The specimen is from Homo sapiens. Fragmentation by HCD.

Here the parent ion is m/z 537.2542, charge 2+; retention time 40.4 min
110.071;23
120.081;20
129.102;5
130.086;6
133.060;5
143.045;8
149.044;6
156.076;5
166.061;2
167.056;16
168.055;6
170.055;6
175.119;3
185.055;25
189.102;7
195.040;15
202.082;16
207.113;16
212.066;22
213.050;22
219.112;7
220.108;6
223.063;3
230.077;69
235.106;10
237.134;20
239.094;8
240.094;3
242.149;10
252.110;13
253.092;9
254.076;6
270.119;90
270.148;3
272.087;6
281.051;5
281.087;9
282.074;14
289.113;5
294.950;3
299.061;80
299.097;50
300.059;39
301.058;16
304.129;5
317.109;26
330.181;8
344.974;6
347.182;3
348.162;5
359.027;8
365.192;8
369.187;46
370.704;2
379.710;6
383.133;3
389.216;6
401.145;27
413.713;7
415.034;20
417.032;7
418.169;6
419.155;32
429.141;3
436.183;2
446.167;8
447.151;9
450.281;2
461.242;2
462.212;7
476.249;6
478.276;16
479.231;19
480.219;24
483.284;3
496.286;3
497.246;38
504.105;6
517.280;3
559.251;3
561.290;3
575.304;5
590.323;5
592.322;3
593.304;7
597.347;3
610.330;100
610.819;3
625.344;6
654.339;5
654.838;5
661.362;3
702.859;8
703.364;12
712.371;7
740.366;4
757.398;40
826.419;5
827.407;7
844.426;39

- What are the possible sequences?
    DNSFLQVHN | high, 99%

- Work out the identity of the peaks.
  * 133.060 = y1 +N
* 270.119 = y2 +H
* 369.187 = y3 +V
* 497.246 = y4 +Q
* 610.330 = y5 +L
* 757.398 = y6 +F
* 844.426 = y7 +S
* 230.077 = b2 +DN
* 317.109 = b3 +S
* 252.110 = y2-H2O
* 253.092 = y2-NH3
* 480.219 = y4-NH3
* 593.304 = y5-NH3
* 740.366 = y6-NH3
* 826.419 = y7-H2O
* 827.407 = y7-NH3
* 413.713 = y7-H2O++
* 212.066 = b2-H2O
* 213.050 = b2-NH3
* 299.097 = b3-H2O
* 446.167 = b4-H2O
* 447.151 = b4-NH3
* 559.251 = b5-H2O
* 202.082 = a2
* 289.113 = a3
* 207.113 = SF-CO internal
* 235.106 = SF internal
* 237.134 = VH internal
* 242.149 = LQ internal
* 365.192 = QVH internal
* 389.216 = FLQ internal
* 476.249 = SFLQ internal
* 478.276 = LQVH internal
* 110.071 = imm H
* 120.081 = imm F

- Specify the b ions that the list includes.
  b2 and b3.